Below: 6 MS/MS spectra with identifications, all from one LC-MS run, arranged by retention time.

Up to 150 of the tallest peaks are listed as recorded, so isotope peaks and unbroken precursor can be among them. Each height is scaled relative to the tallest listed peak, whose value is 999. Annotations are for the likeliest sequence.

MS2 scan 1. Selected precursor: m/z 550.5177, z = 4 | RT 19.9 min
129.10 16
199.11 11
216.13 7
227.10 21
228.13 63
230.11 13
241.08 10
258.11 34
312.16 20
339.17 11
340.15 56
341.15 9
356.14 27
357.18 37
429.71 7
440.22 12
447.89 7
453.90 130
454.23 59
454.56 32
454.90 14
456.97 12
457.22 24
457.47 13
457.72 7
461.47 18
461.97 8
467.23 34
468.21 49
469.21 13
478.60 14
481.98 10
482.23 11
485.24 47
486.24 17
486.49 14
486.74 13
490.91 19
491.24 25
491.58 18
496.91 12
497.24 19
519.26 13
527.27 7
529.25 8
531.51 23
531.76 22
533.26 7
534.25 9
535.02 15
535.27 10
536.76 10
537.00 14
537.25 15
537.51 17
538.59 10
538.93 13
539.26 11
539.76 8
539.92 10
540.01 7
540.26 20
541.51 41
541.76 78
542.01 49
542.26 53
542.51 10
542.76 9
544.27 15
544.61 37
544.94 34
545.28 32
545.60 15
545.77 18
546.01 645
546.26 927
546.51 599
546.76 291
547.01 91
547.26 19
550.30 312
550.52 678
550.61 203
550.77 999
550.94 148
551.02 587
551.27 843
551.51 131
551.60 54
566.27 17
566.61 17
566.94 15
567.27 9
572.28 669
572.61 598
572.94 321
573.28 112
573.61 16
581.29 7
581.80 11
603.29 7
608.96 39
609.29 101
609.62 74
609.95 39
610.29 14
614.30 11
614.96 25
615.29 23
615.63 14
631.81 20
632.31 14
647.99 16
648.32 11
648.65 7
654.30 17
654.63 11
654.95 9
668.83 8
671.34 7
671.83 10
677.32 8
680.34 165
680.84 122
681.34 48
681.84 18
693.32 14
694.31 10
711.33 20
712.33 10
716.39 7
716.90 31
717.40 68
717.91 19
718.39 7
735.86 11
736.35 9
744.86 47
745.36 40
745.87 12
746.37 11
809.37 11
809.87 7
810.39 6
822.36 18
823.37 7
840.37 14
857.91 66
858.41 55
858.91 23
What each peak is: 527.27: y4, 614.30: y5, 581.29: y10++, 631.81: y11++, 680.34: y12++, 453.90: y12+++, 744.86: y13++, 496.91: y13+++, 539.92: y14+++, 857.91: y15++, 572.28: y15+++, 614.96: y16+++, 461.47: y16++++, 647.99: y17+++, 486.24: y17++++, 258.11: b2, 357.18: b3, 485.24: b4, 711.33: b6, 840.37: b7, 671.34: y12-H2O++, 671.83: y12-NH3++, 735.86: y13-H2O++, 241.08: b2-NH3, 339.17: b3-H2O, 340.15: b3-NH3, 467.23: b4-H2O, 468.21: b4-NH3, 693.32: b6-H2O, 822.36: b7-H2O, 677.32: b12-NH3++, 230.11: a2, 546.01: precursor-H2O++++, 546.26: precursor-NH3++++, 550.52: precursor++++, 199.11: int. PT, 227.10: int. PE, 228.13: int. VQ, 454.23: int. EVQP, 341.15: b3-NH3 isotope, 469.21: b4-NH3 isotope, 486.49: y17++++ isotope, 486.74: y17++++ 2nd isotope, 497.24: y13+++ isotope, 546.51: precursor-NH3++++ isotope, 546.76: precursor-NH3++++ 2nd isotope, 547.01: precursor-NH3++++ 3rd isotope, 550.77: precursor++++ isotope, 551.02: precursor++++ 2nd isotope, 551.27: precursor++++ 3rd isotope, 572.61: y15+++ isotope, 572.94: y15+++ 2nd isotope, 573.28: y15+++ 3rd isotope, 615.29: y16+++ isotope, 615.63: y16+++ 2nd isotope, 632.31: y11++ isotope, 648.32: y17+++ isotope, 648.65: y17+++ 2nd isotope, 680.84: y12++ isotope, 681.34: y12++ 2nd isotope, 681.84: y12++ 3rd isotope, 712.33: b6 isotope, 736.35: y13-H2O++ isotope, 745.36: y13++ isotope, 745.87: y13++ 2nd isotope, 746.37: y13++ 3rd isotope, 823.37: b7-H2O isotope, 858.41: y15++ isotope, 858.91: y15++ 2nd isotope
Best hit: QEVQPEEPTFKGSQSSHQR
Probability: 90%

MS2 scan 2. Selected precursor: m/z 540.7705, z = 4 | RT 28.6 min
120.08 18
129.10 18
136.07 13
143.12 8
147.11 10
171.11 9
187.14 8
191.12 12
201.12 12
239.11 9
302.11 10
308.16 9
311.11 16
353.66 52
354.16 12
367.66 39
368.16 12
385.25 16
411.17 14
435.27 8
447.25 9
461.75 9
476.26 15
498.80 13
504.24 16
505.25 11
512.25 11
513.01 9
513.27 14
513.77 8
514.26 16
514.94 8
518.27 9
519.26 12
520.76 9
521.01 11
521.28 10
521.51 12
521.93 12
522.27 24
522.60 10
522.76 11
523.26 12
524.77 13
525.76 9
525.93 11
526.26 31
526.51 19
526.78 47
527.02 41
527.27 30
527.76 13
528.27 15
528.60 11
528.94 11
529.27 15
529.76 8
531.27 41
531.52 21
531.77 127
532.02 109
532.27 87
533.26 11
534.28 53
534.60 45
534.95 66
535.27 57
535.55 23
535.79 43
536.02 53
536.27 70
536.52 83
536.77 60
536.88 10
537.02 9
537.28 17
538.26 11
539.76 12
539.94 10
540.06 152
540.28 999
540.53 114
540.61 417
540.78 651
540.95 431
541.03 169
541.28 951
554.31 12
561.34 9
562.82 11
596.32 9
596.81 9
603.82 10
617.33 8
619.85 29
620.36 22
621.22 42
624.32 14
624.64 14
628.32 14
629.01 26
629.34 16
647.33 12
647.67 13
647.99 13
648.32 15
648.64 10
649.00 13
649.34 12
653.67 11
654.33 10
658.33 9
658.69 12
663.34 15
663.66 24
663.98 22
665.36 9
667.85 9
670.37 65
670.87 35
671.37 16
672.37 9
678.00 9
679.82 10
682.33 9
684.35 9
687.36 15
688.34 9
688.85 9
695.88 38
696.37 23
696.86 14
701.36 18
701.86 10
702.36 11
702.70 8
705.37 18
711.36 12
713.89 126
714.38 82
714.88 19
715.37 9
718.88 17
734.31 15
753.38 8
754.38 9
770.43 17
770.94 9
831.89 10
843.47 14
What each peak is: 147.11: y1, 498.80: y9++, 562.82: y10++, 619.85: y11++, 670.37: y12++, 447.25: y12+++, 713.89: y13++, 476.26: y13+++, 770.43: y14++, 621.22: b5, 311.11: b5++, 734.31: b6, 367.66: b6++, 411.17: b7++, 129.10: y1-H2O, 554.31: y10-NH3++, 705.37: y13-NH3++, 302.11: b5-H2O++, 536.27: precursor-H2O++++, 536.52: precursor-NH3++++, 368.16: b6++ isotope, 536.77: precursor-NH3++++ isotope, 537.02: precursor-NH3++++ 2nd isotope, 620.36: y11++ isotope, 670.87: y12++ isotope, 671.37: y12++ 2nd isotope, 714.38: y13++ isotope
Best hit: GRC[+57.0215]SC[+57.0215]ISTNQGTIHLQSLK
Probability: 90%

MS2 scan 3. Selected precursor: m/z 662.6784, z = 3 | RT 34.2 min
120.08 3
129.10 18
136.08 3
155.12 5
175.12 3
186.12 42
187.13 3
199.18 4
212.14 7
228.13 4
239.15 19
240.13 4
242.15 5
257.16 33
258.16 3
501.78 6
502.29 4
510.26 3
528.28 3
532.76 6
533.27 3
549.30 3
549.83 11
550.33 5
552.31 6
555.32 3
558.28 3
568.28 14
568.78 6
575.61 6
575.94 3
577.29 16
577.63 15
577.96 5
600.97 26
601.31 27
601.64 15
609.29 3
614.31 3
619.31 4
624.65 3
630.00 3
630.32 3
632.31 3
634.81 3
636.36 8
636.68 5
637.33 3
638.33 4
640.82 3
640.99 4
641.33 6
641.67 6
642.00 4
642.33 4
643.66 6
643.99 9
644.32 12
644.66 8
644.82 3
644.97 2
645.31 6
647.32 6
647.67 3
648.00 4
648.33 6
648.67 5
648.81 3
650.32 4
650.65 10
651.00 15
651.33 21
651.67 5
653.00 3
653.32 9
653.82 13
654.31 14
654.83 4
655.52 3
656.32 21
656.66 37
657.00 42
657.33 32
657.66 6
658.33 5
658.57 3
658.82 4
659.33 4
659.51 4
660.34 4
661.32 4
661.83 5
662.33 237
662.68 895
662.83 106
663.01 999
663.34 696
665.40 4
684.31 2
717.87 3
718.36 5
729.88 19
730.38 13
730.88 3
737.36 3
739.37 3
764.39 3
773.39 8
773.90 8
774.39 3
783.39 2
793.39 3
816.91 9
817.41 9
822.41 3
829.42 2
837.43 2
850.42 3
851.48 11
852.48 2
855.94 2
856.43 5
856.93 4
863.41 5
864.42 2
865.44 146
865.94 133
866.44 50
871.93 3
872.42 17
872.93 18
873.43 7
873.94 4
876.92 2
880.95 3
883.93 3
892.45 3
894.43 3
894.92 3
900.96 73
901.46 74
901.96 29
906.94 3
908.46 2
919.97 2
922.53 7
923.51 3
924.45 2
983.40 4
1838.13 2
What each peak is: 175.12: y1, 552.31: y4, 665.40: y5, 851.48: y6, 729.88: y13++, 773.39: y14++, 816.91: y15++, 865.44: y16++, 577.29: y16+++, 900.96: y17++, 600.97: y17+++, 186.12: b2, 257.16: b3, 528.28: b6, 739.37: b9, 532.76: b12++, 568.28: b13++, 717.87: b15++, 855.94: b17++, 644.32: y11-NH3++, 764.39: y14-H2O++, 856.43: y16-H2O++, 892.45: y17-NH3++, 239.15: b3-H2O, 240.13: b3-NH3, 120.08: b3-H2O++, 510.26: b6-H2O, 662.68: precursor+++, 136.08: immonium Y, 187.13: b2 isotope, 258.16: b3 isotope, 533.27: b12++ isotope, 568.78: b13++ isotope, 577.63: y16+++ isotope, 577.96: y16+++ 2nd isotope, 601.31: y17+++ isotope, 601.64: y17+++ 2nd isotope, 644.82: y11-NH3++ isotope, 663.01: precursor+++ isotope, 663.34: precursor+++ 2nd isotope, 730.38: y13++ isotope, 730.88: y13++ 2nd isotope, 773.90: y14++ isotope, 774.39: y14++ 2nd isotope, 852.48: y6 isotope, 856.93: y16-H2O++ isotope, 865.94: y16++ isotope, 866.44: y16++ 2nd isotope, 901.46: y17++ isotope, 901.96: y17++ 2nd isotope
Best hit: GKAPSSPGGSTHAWLYLTR
Probability: 99%

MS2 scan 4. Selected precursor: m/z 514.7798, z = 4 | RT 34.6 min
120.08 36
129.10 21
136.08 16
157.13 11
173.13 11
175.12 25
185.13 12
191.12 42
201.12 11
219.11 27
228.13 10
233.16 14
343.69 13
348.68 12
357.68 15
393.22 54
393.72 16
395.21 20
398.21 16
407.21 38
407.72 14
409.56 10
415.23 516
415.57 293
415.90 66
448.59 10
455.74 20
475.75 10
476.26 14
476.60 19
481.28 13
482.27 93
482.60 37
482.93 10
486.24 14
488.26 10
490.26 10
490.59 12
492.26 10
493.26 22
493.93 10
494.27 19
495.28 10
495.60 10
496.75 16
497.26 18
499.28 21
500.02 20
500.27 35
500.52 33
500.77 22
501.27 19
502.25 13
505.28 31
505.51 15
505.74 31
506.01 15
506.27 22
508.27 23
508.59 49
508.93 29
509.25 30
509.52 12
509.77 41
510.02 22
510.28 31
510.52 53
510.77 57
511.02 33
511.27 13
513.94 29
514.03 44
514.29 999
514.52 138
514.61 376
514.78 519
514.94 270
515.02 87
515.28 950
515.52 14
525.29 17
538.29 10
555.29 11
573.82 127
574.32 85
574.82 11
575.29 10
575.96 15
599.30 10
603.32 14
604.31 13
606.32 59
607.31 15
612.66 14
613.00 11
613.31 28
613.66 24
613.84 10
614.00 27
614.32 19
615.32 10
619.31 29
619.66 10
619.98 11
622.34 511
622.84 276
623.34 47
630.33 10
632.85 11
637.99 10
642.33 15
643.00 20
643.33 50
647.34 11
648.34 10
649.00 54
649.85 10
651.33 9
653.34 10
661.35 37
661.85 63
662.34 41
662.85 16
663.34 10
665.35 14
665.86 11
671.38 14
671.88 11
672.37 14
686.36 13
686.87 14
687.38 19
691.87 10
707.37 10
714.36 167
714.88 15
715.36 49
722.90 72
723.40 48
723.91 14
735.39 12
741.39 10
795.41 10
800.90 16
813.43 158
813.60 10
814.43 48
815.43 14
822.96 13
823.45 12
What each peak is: 175.12: y1, 395.21: y3, 494.27: y4, 707.37: y6, 475.75: y8++, 525.29: y9++, 573.82: y10++, 622.34: y11++, 415.23: y11+++, 603.32: y17+++, 714.36: b7, 357.68: b7++, 813.43: b8, 407.21: b8++, 455.74: b9++, 476.26: y4-H2O, 613.84: y11-NH3++, 348.68: b7-H2O++, 795.41: b8-H2O, 398.21: b8-H2O++, 822.96: b16-NH3++, 686.36: a7, 510.28: precursor-H2O++++, 510.52: precursor-NH3++++, 514.78: precursor++++, 120.08: immonium F, 136.08: immonium Y, 415.57: y11+++ isotope, 415.90: y11+++ 2nd isotope, 495.28: y4 isotope, 510.77: precursor-NH3++++ isotope, 511.02: precursor-NH3++++ 2nd isotope, 511.27: precursor-NH3++++ 3rd isotope, 574.32: y10++ isotope, 574.82: y10++ 2nd isotope, 622.84: y11++ isotope, 623.34: y11++ 2nd isotope, 715.36: b7 isotope, 814.43: b8 isotope, 815.43: b8 2nd isotope, 823.45: b16-NH3++ isotope
Best hit: TFHGTGLVPPVDKNVVGYR
Probability: 99%

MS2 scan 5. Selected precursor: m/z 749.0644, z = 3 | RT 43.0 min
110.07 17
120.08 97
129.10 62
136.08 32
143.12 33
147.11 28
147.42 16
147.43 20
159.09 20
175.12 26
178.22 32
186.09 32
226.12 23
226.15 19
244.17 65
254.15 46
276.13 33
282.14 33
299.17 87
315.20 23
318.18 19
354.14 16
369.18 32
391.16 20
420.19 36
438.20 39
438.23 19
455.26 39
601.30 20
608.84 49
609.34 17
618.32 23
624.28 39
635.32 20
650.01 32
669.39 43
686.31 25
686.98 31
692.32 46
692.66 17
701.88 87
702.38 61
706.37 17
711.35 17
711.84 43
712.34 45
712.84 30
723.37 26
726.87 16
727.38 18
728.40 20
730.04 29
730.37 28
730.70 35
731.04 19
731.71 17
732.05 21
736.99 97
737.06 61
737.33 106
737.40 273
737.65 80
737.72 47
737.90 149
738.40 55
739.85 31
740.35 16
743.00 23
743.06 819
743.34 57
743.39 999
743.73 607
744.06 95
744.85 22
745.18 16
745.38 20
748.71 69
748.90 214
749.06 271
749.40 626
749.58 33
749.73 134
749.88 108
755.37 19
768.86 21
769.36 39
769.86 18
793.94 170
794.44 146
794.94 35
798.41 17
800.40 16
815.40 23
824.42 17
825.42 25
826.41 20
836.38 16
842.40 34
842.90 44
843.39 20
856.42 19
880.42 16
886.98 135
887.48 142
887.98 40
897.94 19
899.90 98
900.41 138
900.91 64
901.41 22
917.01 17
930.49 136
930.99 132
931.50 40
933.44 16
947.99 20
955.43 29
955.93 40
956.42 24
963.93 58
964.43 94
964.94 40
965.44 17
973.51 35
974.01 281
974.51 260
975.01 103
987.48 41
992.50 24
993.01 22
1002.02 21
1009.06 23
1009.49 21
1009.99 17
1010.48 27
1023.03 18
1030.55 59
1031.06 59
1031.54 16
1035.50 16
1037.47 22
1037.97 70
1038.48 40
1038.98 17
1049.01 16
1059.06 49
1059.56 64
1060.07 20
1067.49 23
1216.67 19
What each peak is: 147.11: y1, 244.17: y2, 315.20: y3, 669.39: y6, 1216.67: y10, 608.84: y10++, 701.88: y11++, 737.40: y12++, 793.94: y13++, 886.98: y14++, 930.49: y15++, 974.01: y16++, 1030.55: y17++, 1059.06: y18++, 186.09: b2, 299.17: b3, 129.10: y1-H2O, 226.15: y2-H2O, 282.14: b3-NH3, 369.18: b4-NH3, 755.37: b7-NH3, 825.42: b8-H2O, 992.50: b17-H2O++, 743.06: precursor-H2O+++, 749.06: precursor+++, 420.19: int. YQQ, 136.08: immonium Y, 159.09: immonium W, 609.34: y10++ isotope, 702.38: y11++ isotope, 737.90: y12++ isotope, 738.40: y12++ 2nd isotope, 743.39: precursor-H2O+++ isotope, 743.73: precursor-H2O+++ 2nd isotope, 744.06: precursor-H2O+++ 3rd isotope, 749.40: precursor+++ isotope, 749.73: precursor+++ 2nd isotope, 794.44: y13++ isotope, 794.94: y13++ 2nd isotope, 887.48: y14++ isotope, 887.98: y14++ 2nd isotope, 930.99: y15++ isotope, 931.50: y15++ 2nd isotope, 974.51: y16++ isotope, 975.01: y16++ 2nd isotope, 993.01: b17-H2O++ isotope, 1031.06: y17++ isotope, 1059.56: y18++ isotope, 1060.07: y18++ 2nd isotope
Best hit: QGISSWLAWYQQKPEKAPK
Probability: 99%

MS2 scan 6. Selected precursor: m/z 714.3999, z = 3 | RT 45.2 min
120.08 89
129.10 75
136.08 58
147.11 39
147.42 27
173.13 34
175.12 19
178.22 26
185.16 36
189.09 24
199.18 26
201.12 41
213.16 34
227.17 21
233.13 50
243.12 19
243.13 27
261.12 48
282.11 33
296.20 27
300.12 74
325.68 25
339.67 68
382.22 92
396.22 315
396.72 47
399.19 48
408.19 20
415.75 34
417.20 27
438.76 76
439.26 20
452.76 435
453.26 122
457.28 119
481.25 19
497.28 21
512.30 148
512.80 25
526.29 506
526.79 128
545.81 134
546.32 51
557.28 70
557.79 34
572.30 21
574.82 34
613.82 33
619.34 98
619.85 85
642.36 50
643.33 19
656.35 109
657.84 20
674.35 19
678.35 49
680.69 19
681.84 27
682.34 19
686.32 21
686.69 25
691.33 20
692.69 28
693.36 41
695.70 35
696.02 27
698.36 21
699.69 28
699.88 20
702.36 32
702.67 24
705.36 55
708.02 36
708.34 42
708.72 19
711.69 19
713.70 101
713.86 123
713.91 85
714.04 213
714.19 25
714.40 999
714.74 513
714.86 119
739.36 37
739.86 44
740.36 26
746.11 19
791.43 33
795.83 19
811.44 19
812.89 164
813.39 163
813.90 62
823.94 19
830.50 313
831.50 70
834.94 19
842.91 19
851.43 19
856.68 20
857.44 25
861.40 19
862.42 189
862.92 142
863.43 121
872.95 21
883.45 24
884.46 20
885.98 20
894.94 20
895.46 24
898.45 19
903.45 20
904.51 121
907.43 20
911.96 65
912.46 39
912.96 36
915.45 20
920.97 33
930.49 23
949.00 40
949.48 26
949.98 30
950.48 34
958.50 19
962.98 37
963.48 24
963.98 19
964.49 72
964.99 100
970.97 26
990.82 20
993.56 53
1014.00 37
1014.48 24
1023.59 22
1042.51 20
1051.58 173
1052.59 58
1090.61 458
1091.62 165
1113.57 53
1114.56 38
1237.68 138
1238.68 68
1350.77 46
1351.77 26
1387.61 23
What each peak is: 147.11: y1, 830.50: y8, 415.75: y8++, 993.56: y9, 497.28: y9++, 1090.61: y10, 545.81: y10++, 1237.68: y11, 619.34: y11++, 1350.77: y12, 678.35: b6, 339.67: b6++, 791.43: b7, 396.22: b7++, 904.51: b8, 452.76: b8++, 1051.58: b9, 526.29: b9++, 574.82: b10++, 656.35: b11++, 129.10: y1-H2O, 708.72: precursor-NH3+++, 714.40: precursor+++, 173.13: int. SI-CO, 199.18: int. LL-CO, 201.12: int. SI, 227.17: int. LL, 233.13: int. PY-CO, 261.12: int. PY, 408.19: int. FPY, 120.08: immonium F, 136.08: immonium Y, 396.72: b7++ isotope, 453.26: b8++ isotope, 526.79: b9++ isotope, 546.32: y10++ isotope, 619.85: y11++ isotope, 714.74: precursor+++ isotope, 831.50: y8 isotope, 1052.59: b9 isotope, 1091.62: y10 isotope, 1238.68: y11 isotope, 1351.77: y12 isotope
Best hit: AGQRQHLLFPYPSSILSVK
Probability: 90%

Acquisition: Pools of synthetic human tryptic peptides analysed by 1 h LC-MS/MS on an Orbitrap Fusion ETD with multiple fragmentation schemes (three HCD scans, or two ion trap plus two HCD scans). Experimental condition: run type: standard. Peptides were fragmented with HCD. Origin: chemical peptide synthesis.